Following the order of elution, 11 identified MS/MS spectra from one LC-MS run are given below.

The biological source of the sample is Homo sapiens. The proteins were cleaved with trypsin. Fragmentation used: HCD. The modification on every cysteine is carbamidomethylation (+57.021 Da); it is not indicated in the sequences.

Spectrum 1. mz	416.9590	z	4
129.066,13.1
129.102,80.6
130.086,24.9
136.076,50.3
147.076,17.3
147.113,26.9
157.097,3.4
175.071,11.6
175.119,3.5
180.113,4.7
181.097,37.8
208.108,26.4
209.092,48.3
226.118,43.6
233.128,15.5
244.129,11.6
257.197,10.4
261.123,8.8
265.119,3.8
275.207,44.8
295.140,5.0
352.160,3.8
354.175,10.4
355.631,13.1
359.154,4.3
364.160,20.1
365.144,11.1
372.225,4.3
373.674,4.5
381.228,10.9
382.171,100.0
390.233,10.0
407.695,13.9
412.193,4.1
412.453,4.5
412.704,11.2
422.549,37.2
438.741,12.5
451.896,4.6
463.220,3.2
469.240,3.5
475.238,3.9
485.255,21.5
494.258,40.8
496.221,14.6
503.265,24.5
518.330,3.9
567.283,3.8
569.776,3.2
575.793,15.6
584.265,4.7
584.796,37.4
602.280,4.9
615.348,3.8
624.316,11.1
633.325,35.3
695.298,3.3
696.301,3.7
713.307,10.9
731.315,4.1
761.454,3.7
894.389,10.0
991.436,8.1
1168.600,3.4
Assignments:
- b_4-H2O, 382.171
- y_1-H2O, 129.102
- imm. Y, 136.076
- b_2-NH3, 209.092
- y_2, 275.207
- b_2, 226.118
- y_8-H2O++, 494.258
- y_9++, 584.796
- y_10+++, 422.549
- y_10++, 633.325
- y_1, 147.113
- b_2-H2O, 208.108
- y_1-NH3, 130.086
- y_8++, 503.265
- int SS-CO, 147.076
- y_9-H2O++, 575.793
- int PY-CO, 233.128
- y_7++, 438.741
- int SS, 175.071
- int DK, 244.129
- precursor-NH3++++, 412.704
- y_10-H2O++, 624.316
- y_6++, 381.228
- y_2-H2O, 257.197
- y_3, 390.233
- int PY, 261.123
- b_3-H2O, 295.140
- precursor-H2O++++, 412.453
- y_3-H2O, 372.225
- int DKD, 359.154
- y_4, 518.330
- y_5-H2O, 615.348
- y_6, 761.454
- y_9, 1168.600
Possible sequences:
1. QPSSPYEDKDKDKK (prob. 0.99)
Modified residues: none | Calculated monoisotopic mass: 1663.8053 Da | Bond coverage: 10 of 13 | Taxon: Homo sapiens | Neutral mass: 1663.807 Da

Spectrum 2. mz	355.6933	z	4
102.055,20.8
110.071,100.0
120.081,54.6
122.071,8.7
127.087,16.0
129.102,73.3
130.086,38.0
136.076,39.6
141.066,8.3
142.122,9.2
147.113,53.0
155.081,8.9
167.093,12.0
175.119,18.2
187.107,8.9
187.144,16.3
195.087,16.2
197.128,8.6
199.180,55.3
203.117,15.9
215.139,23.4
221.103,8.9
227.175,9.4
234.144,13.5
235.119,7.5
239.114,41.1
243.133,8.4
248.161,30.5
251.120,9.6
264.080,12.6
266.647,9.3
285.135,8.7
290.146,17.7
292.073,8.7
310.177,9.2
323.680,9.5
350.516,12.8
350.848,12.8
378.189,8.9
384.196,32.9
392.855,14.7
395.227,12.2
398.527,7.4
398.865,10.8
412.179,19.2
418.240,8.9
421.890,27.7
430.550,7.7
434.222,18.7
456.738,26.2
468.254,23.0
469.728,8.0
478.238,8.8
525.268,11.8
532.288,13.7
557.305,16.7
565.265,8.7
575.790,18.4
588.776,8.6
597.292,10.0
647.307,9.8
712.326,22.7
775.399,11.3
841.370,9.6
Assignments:
- imm. H, 110.071
- a_1, 129.102
- imm. F, 120.081
- y_1, 147.113
- int TH, 239.114
- y_1-NH3, 130.086
- y_9+++, 384.196
- y_2, 248.161
- y_10+++, 421.890
- y_7++, 456.738
- int LT, 215.139
- y_9++, 575.790
- int LT-CO, 187.144
- y_4, 532.288
- y_8+++ iso1, 350.848
- y_8+++, 350.516
- y_3, 395.227
- y_8++, 525.268
- y_6, 775.399
- y_5, 647.307
- y_4++, 266.647
- int TH-H2O, 221.103
- int HF, 285.135
- int LT-H2O, 197.128
Possible sequences:
1. (carb)-LLTHHKDHFTK (prob. 0.99)
Modified residues: carbamylation on the N-terminus | Calculated monoisotopic mass: 1418.7419 Da | Bond coverage: 10 of 10 | Taxon: Homo sapiens | Neutral mass: 1418.744 Da

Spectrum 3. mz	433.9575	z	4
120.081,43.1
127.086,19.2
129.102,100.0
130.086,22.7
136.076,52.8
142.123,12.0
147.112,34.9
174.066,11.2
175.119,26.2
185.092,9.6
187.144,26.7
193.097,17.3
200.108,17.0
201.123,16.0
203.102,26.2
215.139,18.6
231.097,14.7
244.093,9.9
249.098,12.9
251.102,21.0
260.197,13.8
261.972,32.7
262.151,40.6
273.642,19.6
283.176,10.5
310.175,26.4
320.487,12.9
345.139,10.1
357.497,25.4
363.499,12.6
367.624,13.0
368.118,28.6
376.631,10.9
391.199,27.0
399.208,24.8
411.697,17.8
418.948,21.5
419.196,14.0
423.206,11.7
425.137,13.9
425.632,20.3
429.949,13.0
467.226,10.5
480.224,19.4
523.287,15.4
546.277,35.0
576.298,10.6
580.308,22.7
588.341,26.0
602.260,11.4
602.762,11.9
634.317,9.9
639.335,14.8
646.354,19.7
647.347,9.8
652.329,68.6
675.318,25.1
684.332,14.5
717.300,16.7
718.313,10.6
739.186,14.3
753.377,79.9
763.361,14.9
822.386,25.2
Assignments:
- imm. F, 120.081
- y_2, 262.151
- y_4, 546.277
- y_1, 175.119
- y_6, 822.386
- y_5, 675.318
- y_3, 399.208
- y_4++, 273.642
- y_7++, 480.224
- y_6++, 411.697
- y_3++, 200.108
- y_11++, 717.300
- y_7+++, 320.487
- y_8+++, 363.499
- y_9++ iso1, 602.762
- y_9++, 602.260
- b_2-NH3, 283.176
Possible sequences:
1. (carb)-KKTEDEHFEFHSR (prob. 0.99)
Modified residues: carbamylation on the N-terminus | Calculated monoisotopic mass: 1731.7965 Da | Bond coverage: 10 of 12 | Taxon: Homo sapiens | Neutral mass: 1731.801 Da

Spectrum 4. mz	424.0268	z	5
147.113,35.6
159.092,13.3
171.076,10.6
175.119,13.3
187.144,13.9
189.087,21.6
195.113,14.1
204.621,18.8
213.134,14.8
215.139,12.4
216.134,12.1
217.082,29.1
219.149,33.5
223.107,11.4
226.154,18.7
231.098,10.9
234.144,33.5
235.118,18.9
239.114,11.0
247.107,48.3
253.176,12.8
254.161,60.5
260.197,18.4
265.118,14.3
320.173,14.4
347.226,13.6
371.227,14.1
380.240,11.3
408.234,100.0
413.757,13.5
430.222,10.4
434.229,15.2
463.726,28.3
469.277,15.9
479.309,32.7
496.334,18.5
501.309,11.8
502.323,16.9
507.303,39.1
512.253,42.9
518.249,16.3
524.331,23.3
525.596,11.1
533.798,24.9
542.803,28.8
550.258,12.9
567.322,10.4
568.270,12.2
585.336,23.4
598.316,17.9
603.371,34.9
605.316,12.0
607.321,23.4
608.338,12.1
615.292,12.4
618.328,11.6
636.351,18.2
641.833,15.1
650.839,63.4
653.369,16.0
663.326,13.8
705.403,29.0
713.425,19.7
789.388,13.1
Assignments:
- b_3-NH3, 408.234
- y_11++, 650.839
- b_4-NH3, 507.303
- y_1, 147.113
- y_2, 234.144
- int SE, 217.082
- y_9++, 542.803
- y_9-H2O++, 533.798
- y_10++, 607.321
- y_5, 585.336
- b_4, 524.331
- int SE-CO, 189.087
- y_6, 713.425
- b_3-NH3++, 204.621
- int PK, 226.154
- a_4, 496.334
- b_5-NH3, 636.351
- y_10-H2O++, 598.316
- b_5, 653.369
- y_8-H2O++, 469.277
- y_11+++, 434.229
- y_11-H2O++, 641.833
- b_3++, 213.134
- int ELK, 371.227
- y_3, 347.226
- y_7++, 413.757
- y_2-H2O, 216.134
- int TH, 239.114
- y_5-H2O, 567.322
Possible sequences:
1. (carb)-RPKVEYSEEELKTHISK (prob. 0.99)
Modified residues: carbamylation on the N-terminus | Calculated monoisotopic mass: 2115.0960 Da | Bond coverage: 12 of 16 | Taxon: Homo sapiens | Neutral mass: 2115.098 Da

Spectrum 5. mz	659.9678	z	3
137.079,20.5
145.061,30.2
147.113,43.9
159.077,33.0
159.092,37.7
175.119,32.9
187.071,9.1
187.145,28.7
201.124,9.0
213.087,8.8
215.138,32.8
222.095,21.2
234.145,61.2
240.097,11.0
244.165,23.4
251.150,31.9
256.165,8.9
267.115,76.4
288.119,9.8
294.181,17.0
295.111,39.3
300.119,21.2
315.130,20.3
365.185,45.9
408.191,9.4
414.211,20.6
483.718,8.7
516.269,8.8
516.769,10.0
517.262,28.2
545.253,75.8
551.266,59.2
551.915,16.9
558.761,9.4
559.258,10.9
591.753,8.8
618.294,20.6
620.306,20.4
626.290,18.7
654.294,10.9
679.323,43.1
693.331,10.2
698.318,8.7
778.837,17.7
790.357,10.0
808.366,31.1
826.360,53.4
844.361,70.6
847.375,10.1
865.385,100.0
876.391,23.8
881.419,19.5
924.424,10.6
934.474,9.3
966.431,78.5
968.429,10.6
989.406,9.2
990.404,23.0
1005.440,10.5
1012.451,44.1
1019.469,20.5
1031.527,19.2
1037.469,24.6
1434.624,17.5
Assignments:
- y_7, 865.385
- y_8, 966.431
- a_2, 267.115
- b_4, 545.253
- b_7, 844.361
- y_2, 234.145
- y_4, 551.266
- b_7-H2O, 826.360
- y_3, 365.185
- b_9, 1012.451
- y_1, 147.113
- y_5, 679.323
- b_2, 295.111
- imm. W, 159.092
- int TG, 159.077
- int IH, 251.150
- y_6, 808.366
- a_4, 517.262
- y_9, 1037.469
- int PDS, 300.119
- int YIH, 414.211
- y_9-H2O, 1019.469
- int GEQ, 315.130
- precursor-NH3+++, 654.294
- y_10-NH3++, 559.258
- y_7-H2O, 847.375
- y_6-H2O, 790.357
- int TGE, 288.119
- y_10-H2O++, 558.761
- b_3, 408.191
- int GE, 187.071
- int PD, 213.087
- y_8++, 483.718
Possible sequences:
1. MYIHPDSPATGEQWMSK (prob. 0.98)
Modified residues: none | Calculated monoisotopic mass: 1976.8761 Da | Bond coverage: 13 of 16 | Taxon: Homo sapiens | Neutral mass: 1976.882 Da

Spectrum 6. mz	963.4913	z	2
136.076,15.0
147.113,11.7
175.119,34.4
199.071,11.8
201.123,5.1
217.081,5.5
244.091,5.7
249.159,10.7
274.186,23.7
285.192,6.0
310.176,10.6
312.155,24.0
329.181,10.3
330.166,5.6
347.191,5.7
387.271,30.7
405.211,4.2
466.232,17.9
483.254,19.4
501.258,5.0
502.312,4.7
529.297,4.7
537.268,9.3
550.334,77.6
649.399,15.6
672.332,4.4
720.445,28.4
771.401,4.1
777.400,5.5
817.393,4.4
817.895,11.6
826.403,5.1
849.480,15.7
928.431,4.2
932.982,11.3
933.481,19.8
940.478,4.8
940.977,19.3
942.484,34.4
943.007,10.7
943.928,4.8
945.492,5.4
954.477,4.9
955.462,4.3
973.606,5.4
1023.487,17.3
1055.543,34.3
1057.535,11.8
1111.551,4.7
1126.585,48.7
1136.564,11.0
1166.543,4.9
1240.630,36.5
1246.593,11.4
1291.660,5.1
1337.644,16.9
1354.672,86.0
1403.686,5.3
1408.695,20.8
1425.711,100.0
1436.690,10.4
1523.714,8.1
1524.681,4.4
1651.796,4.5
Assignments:
- y_12, 1425.711
- y_11, 1354.672
- y_4, 550.334
- y_9, 1126.585
- y_10, 1240.630
- y_1, 175.119
- y_3, 387.271
- y_6, 720.445
- b_3-H2O, 312.155
- y_2, 274.186
- y_12-NH3, 1408.695
- b_4-H2O, 483.254
- y_11-NH3, 1337.644
- y_7, 849.480
- y_5, 649.399
- imm. Y, 136.076
- b_2-H2O, 199.071
- b_14-H2O++, 817.895
- int LK(carb), 285.192
- int NE, 244.091
- b_3, 330.166
- b_2, 217.081
- int SL, 201.123
- precursor-H2O++, 954.477
Possible sequences:
1. ESLK(carb)ANNYNEAVYLVR (prob. 0.98)
Modified residues: carbamylation on K4 | Calculated monoisotopic mass: 1924.9643 Da | Bond coverage: 13 of 15 | Taxon: Homo sapiens | Neutral mass: 1924.968 Da

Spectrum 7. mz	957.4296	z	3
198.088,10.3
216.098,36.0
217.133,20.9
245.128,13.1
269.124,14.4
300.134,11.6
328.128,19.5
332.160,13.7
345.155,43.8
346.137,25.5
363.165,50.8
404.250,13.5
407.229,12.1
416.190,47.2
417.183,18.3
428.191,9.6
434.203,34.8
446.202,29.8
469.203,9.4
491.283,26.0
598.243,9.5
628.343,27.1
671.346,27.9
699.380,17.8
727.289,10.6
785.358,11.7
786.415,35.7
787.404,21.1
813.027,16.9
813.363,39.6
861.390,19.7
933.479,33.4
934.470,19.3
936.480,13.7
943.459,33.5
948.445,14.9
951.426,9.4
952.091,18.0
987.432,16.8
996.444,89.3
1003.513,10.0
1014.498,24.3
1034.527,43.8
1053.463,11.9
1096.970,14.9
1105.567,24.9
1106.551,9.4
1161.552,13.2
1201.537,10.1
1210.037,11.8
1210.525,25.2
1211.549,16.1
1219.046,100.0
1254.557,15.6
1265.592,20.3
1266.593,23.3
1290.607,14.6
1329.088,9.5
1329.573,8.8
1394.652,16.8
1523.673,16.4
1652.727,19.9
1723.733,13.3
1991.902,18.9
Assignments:
- y_23++, 1219.046
- y_19++, 996.444
- b_3, 363.165
- b_4-H2O, 416.190
- b_3-H2O, 345.155
- y_10, 1034.527
- b_2, 216.098
- y_8, 786.415
- b_4, 434.203
- y_9, 933.479
- int PFSN, 446.202
- y_6, 628.343
- y_5, 491.283
- b_3-NH3, 346.137
- y_23-NH3++, 1210.525
- y_11, 1105.567
- y_12 iso1, 1266.593
- int PF-CO, 217.133
- y_12, 1265.592
- y_15, 1652.727
- b_8-H2O, 861.390
- y_19, 1991.902
- b_4-NH3, 417.183
- y_7, 699.380
- y_13, 1394.652
- y_19-H2O++, 987.432
- y_14, 1523.673
- y_24++, 1254.557
- y_21++, 1096.970
- int NPG, 269.124
- int PFS, 332.160
- y_4, 404.250
- int PF, 245.128
- y_20++, 1053.463
- y_23-H2O++, 1210.037
- b_2-H2O, 198.088
- b_12-NH3, 1201.537
- int PGNAEE, 598.243
- precursor-H2O+++, 951.426
- int PGNAE, 469.203
- b_13-H2O, 1329.573
Possible sequences:
1. QSFAPFSNPGNAEEECATFSAHSGSLK (prob. 0.99)
Modified residues: only the fixed ones | Calculated monoisotopic mass: 2869.2613 Da | Bond coverage: 18 of 26 | Taxon: Homo sapiens | Neutral mass: 2869.267 Da

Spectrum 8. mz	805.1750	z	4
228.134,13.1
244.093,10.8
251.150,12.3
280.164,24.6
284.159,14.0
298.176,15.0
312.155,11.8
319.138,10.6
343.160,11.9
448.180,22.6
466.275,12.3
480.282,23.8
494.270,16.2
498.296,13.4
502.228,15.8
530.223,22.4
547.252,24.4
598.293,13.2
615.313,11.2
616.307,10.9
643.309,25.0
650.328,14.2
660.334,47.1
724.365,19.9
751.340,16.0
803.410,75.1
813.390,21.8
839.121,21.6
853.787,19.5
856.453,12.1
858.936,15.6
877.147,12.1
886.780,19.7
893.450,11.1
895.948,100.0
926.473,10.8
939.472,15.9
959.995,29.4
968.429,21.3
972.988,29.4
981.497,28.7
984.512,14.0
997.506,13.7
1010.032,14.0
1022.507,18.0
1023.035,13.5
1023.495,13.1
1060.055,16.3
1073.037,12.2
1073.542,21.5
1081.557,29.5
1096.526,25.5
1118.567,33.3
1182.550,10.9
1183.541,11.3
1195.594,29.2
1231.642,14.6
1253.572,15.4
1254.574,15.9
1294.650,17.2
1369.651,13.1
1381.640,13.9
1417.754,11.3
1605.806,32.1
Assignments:
- y_15++, 895.948
- y_13++, 803.410
- b_6, 660.334
- y_13, 1605.806
- y_18++, 1081.557
- y_16-NH3++, 972.988
- y_9, 1195.594
- y_16++, 981.497
- y_8, 1096.526
- b_6-NH3, 643.309
- int PVT-H2O, 280.164
- b_5, 547.252
- b_4, 448.180
- b_5-NH3, 530.223
- y_18-NH3++ iso1, 1073.542
- y_7, 968.429
- y_5, 724.365
- y_17-NH3++, 1022.507
- y_10, 1294.650
- int PVT, 298.176
- y_9++, 598.293
- y_3, 466.275
- y_18-NH3++, 1073.037
- b_8, 856.453
- int NEV, 343.160
- int PDV, 312.155
- int NE, 244.093
- b_3, 319.138
Possible sequences:
1. FGNEVIPVTVTVK(carb)GQPDVVVKEDEEYKR (prob. 0.99)
Modified residues: carbamylation on K13 | Calculated monoisotopic mass: 3216.6667 Da | Bond coverage: 15 of 27 | Taxon: Homo sapiens | Neutral mass: 3216.671 Da

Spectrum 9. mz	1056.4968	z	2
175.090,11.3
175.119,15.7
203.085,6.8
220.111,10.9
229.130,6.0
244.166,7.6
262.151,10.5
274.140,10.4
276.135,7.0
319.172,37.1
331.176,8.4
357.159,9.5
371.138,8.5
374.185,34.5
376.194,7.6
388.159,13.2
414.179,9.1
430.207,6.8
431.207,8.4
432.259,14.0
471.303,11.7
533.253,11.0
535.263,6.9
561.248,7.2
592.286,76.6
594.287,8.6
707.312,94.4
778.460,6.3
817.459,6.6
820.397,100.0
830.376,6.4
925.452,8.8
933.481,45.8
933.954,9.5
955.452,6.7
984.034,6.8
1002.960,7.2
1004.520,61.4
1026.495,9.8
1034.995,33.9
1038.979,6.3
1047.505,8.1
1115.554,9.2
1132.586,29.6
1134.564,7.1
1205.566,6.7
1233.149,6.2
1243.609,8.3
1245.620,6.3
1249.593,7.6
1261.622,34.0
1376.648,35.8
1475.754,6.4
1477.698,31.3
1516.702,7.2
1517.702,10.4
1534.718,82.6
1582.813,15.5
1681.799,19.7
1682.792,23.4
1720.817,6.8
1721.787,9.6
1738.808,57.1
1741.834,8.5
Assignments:
- y_7, 820.397
- y_6, 707.312
- y_14, 1534.718
- y_5, 592.286
- y_9, 1004.520
- y_16, 1738.808
- y_8, 933.481
- y_3, 319.172
- y_12, 1376.648
- b_3, 374.185
- y_11, 1261.622
- y_13, 1477.698
- y_10, 1132.586
- y_15 iso1, 1682.792
- y_15, 1681.799
- y_1, 175.119
- y_4, 432.259
- y_2, 262.151
- y_14-NH3, 1517.702
- y_16-NH3, 1721.787
- b_3-NH3, 357.159
- y_17++, 933.954
- y_10-NH3, 1115.554
- b_4-NH3, 414.179
- b_4, 431.207
- y_11-H2O, 1243.609
- b_5-NH3, 561.248
- y_14-H2O, 1516.702
Possible sequences:
1. (carb)-AMKGFGTDEQAIIDCLGSR (prob. 0.98)
Modified residues: carbamylation on the N-terminus | Calculated monoisotopic mass: 2110.9776 Da | Bond coverage: 17 of 18 | Taxon: Homo sapiens | Neutral mass: 2110.979 Da

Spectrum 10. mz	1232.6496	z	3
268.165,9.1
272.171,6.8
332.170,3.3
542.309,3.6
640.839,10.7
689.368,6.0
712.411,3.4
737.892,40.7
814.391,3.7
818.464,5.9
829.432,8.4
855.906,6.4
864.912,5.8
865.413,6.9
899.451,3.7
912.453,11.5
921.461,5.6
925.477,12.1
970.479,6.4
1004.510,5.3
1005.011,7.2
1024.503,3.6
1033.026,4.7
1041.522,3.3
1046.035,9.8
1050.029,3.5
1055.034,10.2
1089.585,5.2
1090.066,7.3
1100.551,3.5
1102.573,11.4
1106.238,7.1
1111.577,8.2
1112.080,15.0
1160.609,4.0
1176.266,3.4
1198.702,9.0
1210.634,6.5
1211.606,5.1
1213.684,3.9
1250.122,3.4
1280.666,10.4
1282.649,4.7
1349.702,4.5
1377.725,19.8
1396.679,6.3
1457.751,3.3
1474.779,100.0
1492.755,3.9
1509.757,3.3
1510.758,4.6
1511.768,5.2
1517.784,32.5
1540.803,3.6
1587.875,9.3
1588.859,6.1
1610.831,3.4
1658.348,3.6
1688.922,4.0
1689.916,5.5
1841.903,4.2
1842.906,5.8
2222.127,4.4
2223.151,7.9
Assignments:
- y_14, 1474.779
- y_14++, 737.892
- y_13, 1377.725
- b_20++ iso1, 1112.080
- y_8-NH3, 925.477
- b_20-H2O++, 1102.573
- y_12++, 640.839
- y_12, 1280.666
- b_19++, 1055.034
- b_19-H2O++, 1046.035
- y_15, 1587.875
- b_3, 268.165
- b_11, 1198.702
- y_7, 829.432
- b_20++, 1111.577
- b_18++ iso1, 1005.011
- y_2, 272.171
- y_13++, 689.368
- y_16 iso1, 1689.916
- b_18++, 1004.510
- b_20, 2222.127
- y_16, 1688.922
- y_27++, 1492.755
- y_30++, 1658.348
- int PIPPH, 542.309
- b_7, 712.411
- int PPH, 332.170
- y_14-NH3, 1457.751
Possible sequences:
1. AVPIPPHPIYIPPSMMEHTLPPPPSGLPFNAQPR (prob. 0.90)
Modified residues: none | Calculated monoisotopic mass: 3694.9156 Da | Bond coverage: 11 of 33 | Taxon: Homo sapiens | Neutral mass: 3694.927 Da

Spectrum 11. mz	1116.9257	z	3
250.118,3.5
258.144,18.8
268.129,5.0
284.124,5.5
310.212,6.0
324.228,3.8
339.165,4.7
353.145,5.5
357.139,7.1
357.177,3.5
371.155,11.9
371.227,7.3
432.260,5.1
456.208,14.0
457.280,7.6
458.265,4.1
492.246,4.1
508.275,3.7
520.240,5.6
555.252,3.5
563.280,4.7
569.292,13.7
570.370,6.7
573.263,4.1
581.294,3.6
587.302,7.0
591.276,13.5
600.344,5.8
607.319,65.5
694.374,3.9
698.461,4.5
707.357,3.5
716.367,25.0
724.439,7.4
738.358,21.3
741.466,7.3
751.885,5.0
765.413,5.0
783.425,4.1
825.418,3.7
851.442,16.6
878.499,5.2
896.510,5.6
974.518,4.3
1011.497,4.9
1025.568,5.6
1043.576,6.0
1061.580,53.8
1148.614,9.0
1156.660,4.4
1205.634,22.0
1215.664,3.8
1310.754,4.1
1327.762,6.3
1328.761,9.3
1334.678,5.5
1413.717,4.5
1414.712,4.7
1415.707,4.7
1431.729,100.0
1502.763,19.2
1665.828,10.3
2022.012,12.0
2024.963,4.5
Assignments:
- y_13, 1431.729
- y_5, 607.319
- y_9, 1061.580
- y_13++, 716.367
- y_11, 1205.634
- y_6, 738.358
- y_14, 1502.763
- b_3, 258.144
- y_7, 851.442
- b_6-H2O, 569.292
- int PSTAYA, 591.276
- y_19, 2022.012
- int PEGS, 371.155
- y_15, 1665.828
- b_12 iso1, 1328.761
- y_10, 1148.614
- int PVLF, 457.280
- b_4, 371.227
- int PVLFLK(carb), 741.466
- b_6, 587.302
- b_12, 1327.762
- int PVL, 310.212
- b_10, 1043.576
- int PSTAY, 520.240
- b_9, 896.510
- b_10-H2O, 1025.568
- int PEG, 284.124
- y_12, 1334.678
- b_9-H2O, 878.499
- int FLK(carb), 432.260
- b_8-H2O, 765.413
- y_14++, 751.885
- y_19++, 1011.497
- y_13-NH3 iso1, 1415.707
- y_13-NH3, 1414.712
- y_13-H2O, 1413.717
- b_11, 1156.660
- b_5, 458.265
- b_8, 783.425
- int PIL, 324.228
- int PEGSPI, 581.294
- int PSTA, 357.177
- y_13-H2O++, 707.357
Possible sequences:
1. SAVLSEPVLFLK(carb)PSTAYAPEGSPILMPAYTR (prob. 0.99)
Modified residues: carbamylation on K12 | Calculated monoisotopic mass: 3347.7476 Da | Bond coverage: 19 of 30 | Taxon: Homo sapiens | Neutral mass: 3347.755 Da